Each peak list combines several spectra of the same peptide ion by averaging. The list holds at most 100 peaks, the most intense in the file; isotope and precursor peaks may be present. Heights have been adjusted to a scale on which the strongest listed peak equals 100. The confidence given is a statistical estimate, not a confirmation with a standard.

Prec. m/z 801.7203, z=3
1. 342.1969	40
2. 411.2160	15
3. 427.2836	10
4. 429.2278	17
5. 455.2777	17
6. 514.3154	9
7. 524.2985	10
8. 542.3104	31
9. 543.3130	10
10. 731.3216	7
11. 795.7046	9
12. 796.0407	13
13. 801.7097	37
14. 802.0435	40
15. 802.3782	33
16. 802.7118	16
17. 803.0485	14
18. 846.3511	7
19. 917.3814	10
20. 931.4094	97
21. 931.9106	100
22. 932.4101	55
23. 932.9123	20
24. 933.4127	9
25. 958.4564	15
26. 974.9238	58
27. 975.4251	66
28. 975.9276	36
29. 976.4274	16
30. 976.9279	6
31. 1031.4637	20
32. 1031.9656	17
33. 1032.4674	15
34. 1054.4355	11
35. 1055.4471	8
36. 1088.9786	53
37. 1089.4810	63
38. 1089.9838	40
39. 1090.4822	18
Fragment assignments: y7 at 731.3216, y8 +D at 846.3511, y9 +A at 917.3814, y10 +H at 1054.4355, y17++ at 931.4094, y18++ +S at 974.9238, y19++ +L at 1031.4637, y20++ +D at 1088.9786, b3 +LLD at 342.1969, b4 +L at 455.2777, b5 +S at 542.3104, b5-H2O at 524.2985, a4 at 427.2836, a5 at 514.3154, precursor-H2O+++ at 795.7046, precursor+++ at 801.7097, int(LDLS) at 429.2278, b5 isotope at 543.3130, precursor-H2O+++ isotope at 796.0407, precursor+++ isotope at 802.0435, precursor+++ 2nd isotope at 802.3782, precursor+++ 3rd isotope at 802.7118, y17++ isotope at 931.9106, y17++ 2nd isotope at 932.4101, y17++ 3rd isotope at 932.9123, y18++ isotope at 975.4251, y18++ 2nd isotope at 975.9276, y18++ 3rd isotope at 976.4274, y19++ isotope at 1031.9656, y19++ 2nd isotope at 1032.4674, y10 isotope at 1055.4471, y20++ isotope at 1089.4810, y20++ 2nd isotope at 1089.9838, y20++ 3rd isotope at 1090.4822
Best candidate: LLDLSPDTFFSIHADAEDGSPR (confidence 0.90)
Calculated monoisotopic mass: 2402.1390 Da | Backbone bonds with an ion: 8 of 21 | Order taken from the database: P6-I12, A16-R22

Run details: Taxonomy: Zea mays. The spectra were recorded with CID fragmentation.